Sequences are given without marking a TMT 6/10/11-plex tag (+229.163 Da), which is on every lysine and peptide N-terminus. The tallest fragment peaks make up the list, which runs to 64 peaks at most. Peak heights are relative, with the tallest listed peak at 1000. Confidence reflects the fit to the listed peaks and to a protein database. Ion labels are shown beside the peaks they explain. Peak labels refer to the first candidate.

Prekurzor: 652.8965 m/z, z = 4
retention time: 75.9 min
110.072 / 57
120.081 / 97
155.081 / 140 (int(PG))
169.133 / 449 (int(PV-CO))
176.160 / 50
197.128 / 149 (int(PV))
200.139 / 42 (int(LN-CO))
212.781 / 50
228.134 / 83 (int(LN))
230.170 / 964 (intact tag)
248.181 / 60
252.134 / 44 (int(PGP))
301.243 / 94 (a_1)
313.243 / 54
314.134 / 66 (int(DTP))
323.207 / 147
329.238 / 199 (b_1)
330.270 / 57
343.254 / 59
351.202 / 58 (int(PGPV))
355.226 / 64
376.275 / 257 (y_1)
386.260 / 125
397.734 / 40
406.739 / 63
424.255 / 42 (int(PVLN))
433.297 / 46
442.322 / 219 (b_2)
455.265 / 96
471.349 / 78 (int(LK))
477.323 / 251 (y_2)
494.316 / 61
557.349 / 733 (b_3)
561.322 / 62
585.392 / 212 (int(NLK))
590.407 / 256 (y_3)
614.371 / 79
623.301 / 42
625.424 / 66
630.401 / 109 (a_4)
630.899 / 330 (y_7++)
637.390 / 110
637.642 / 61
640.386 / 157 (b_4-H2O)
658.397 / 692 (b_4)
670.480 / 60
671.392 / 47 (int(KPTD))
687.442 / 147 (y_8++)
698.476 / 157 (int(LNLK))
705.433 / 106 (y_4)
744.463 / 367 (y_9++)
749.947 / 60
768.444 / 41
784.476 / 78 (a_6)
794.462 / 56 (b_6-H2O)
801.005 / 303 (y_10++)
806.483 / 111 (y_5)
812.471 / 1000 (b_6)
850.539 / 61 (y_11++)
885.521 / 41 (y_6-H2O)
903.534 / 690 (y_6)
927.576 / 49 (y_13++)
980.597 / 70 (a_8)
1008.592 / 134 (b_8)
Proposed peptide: VLDTPGPVLNLKPTDITK 99%
Calculated mass: 2607.5820 Da; Precursor mass error: -9.6 ppm; Matched intensity: 84%; Bonds covered: 17 of 17; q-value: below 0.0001; Species: Equus caballus; Precursor neutral mass: 2607.557 Da

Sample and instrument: Taxonomy: Equus caballus. Snap-frozen gluteal muscle in RIPA buffer; FASP trypsin digest; C18 desalting; TMT10 labelling, pooled; OFFGEL fractionation into 12 fractions; EASY-nLC 1200 C18 nano-LC; Q Exactive HF-X, top 20 HCD. Recorded for this sample: strain: Warmblood; material: gluteus medius muscle; mixed groups: myofibrillar myopathy and control horses in one TMT10 set; extract: RIPA buffer protein extract, tryptic peptides. Proteins were cut into peptides with trypsin.